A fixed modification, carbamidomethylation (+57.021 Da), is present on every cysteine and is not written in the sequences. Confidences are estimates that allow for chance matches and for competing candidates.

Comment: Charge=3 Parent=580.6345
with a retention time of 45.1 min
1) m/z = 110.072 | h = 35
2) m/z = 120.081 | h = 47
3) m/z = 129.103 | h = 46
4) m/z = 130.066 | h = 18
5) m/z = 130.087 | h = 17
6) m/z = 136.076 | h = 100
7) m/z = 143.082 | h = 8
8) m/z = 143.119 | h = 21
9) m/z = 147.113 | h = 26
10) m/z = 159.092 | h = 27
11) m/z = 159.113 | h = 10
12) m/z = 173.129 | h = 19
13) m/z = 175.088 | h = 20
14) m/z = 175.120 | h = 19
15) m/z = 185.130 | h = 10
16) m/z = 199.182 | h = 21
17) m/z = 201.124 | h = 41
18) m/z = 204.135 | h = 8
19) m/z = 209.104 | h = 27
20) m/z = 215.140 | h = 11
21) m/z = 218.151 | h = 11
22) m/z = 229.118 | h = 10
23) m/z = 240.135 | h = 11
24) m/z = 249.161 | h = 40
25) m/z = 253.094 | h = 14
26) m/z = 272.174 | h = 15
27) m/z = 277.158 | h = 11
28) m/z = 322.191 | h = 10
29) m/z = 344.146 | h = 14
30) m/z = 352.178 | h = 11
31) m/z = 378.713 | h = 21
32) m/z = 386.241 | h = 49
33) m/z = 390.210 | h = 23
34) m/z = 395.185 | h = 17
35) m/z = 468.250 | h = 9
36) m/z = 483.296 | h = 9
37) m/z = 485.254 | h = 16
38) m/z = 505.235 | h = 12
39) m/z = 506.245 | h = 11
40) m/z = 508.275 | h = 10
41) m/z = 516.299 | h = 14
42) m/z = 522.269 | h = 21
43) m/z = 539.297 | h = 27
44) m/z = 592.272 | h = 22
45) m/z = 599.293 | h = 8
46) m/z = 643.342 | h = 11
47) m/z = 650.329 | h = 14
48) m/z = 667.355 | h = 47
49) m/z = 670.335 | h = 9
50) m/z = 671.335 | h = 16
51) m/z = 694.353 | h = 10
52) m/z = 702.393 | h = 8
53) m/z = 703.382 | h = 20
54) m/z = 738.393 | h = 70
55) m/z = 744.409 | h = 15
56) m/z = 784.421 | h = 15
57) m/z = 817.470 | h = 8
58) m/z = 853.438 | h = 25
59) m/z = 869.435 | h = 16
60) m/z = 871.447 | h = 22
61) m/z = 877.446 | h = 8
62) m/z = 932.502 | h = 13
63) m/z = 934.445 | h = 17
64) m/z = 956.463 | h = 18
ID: YLAHWLSMAQH[Oxidation]PAAK
Conf.: 0.90
Other possibilities: none
Modifications: oxidation on H11
Monoisotopic mass: 1738.8613 Da
Precursor mass error: +11.7 ppm
Explained intensity: 61%
Bonds covered: 11 of 14
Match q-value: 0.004
Identified fragments: 110.072 = immonium H, 129.103 = y1-18, 130.087 = y1-17, 136.076 = immonium Y, 143.082 = AA internal, 147.113 = y1, 159.092 = immonium W, 185.130 = LA internal, 201.124 = y2-17, 209.104 = AH internal, 218.151 = y2, 240.135 = PAA internal, 249.161 = a2, 277.158 = b2, 322.191 = LAH internal, 386.241 = y4, 395.185 = AHW internal, 485.254 = b4, 522.269 = y5-17, 539.297 = y5, 643.342 = a5, 650.329 = y6-17, 667.355 = y6, 671.335 = b5, 738.393 = y7, 784.421 = b6, 853.438 = b7-18, 869.435 = y8, 871.447 = b7, 956.463 = y9

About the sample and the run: The sample originates from Homo sapiens. Protease: trypsin. MS instrument: Q Exactive | fragmentation: HCD.